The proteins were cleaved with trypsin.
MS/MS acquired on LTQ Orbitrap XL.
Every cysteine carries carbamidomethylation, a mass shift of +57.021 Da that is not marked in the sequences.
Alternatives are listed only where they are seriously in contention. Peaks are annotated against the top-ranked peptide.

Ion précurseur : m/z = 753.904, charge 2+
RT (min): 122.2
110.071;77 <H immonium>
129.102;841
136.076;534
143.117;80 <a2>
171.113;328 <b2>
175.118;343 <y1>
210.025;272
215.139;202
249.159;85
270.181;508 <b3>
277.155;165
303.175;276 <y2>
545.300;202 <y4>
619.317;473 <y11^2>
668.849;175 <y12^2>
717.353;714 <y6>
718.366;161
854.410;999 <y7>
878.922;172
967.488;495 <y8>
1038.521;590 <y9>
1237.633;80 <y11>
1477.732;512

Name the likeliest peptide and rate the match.
GIVAQALHGDLEQR
Confidence in the match: secure, 99%

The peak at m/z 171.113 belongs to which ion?
The ion b2 gives the peak at m/z 171.113; it corresponds to the first 2 residues (GI), charge 1+.